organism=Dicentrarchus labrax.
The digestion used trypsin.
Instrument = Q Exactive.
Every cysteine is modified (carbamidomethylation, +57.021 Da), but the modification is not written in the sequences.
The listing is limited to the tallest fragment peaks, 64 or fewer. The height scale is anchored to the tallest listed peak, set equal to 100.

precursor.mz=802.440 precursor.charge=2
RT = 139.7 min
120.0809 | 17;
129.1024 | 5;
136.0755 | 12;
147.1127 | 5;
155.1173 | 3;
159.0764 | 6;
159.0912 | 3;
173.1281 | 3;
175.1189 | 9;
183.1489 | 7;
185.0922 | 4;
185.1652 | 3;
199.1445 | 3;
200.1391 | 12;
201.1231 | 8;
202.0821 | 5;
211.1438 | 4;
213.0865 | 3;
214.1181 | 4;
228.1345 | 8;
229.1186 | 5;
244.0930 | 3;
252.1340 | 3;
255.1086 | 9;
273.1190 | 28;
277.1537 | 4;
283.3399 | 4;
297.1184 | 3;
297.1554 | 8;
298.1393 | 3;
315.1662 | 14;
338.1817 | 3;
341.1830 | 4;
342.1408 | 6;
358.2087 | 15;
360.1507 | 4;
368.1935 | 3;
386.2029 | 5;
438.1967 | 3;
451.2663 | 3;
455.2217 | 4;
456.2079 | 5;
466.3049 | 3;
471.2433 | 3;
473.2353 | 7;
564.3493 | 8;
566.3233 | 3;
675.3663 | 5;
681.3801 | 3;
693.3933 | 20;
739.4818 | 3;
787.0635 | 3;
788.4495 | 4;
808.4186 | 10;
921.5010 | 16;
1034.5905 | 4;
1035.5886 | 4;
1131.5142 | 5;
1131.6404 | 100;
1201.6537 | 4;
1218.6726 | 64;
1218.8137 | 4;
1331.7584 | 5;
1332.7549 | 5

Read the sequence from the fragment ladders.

Precursor m/z 802.440 at 2+ works out to 1602.865 Da neutral mass.

y ladder, read from the C-terminal end, beginning with water plus a proton (19.018):
y1 175.1189: +156.1011 = R
y2 338.1817: +163.0628 = Y
y3 451.2663: +113.0846 = L/I
y4 564.3493: +113.0830 = L/I
y5 693.3933: +129.0440 = E
y6 808.4186: +115.0253 = D
y7 921.5010: +113.0824 = L/I
y8 1034.5905: +113.0895 = L/I
y9 1131.6404: +97.0499 = P
y10 1218.6726: +87.0322 = S
y11 1331.7584: +113.0858 = L/I
Gap from the last y ion to MH+: 272.11 = a gap (residues unknown)

b series read N-terminus first; origin at a proton (1.007):
b2 159.0764: +158.0691 = a gap consistent with A + S, or G + T
b3 273.1190: +114.0426 = N
b4 386.2029: +113.0839 = L/I
b5 473.2353: +87.0324 = S

What the steps support is [158.0691]NLSPLLDELLYR; they leave the rest open. Read L as L or I.

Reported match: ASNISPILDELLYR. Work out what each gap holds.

AS accounts for the 158.0691 gap (calc. 158.069).
Total: 1602.862 Da calculated, 1602.865 Da from the precursor.

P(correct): 0.99
Assigned peaks: y(1) (175.1189); y(2) (338.1817); y(3) (451.2663); y(4) (564.3493); y(5) (693.3933); y(6) (808.4186); y(7) (921.5010); y(8) (1034.5905); y(9) (1131.6404); y(9)^2 (566.3233); y(10) (1218.6726); y(11) (1331.7584); b(2) (159.0764); b(3) (273.1190); b(4) (386.2029); b(5) (473.2353); y(10)-NH3 (1201.6537); b(3)-H2O (255.1086); b(4)-H2O (368.1935); b(5)-H2O (455.2217); b(5)-NH3 (456.2079); a(4) (358.2087); internal-IS-CO (173.1281); internal-PI-CO (183.1489); internal-SP (185.0922); internal-NI-CO (200.1391); internal-IS (201.1231); internal-SN (202.0821); internal-PI (211.1438); internal-NI (228.1345); internal-LD (229.1186); internal-LY (277.1537); internal-SNI-H2O (297.1554); internal-SNI (315.1662); internal-ILDE (471.2433); internal-PILDEL (681.3801); immonium Y (136.0755); y(8)+i (1035.5886); y(11)+i (1332.7549)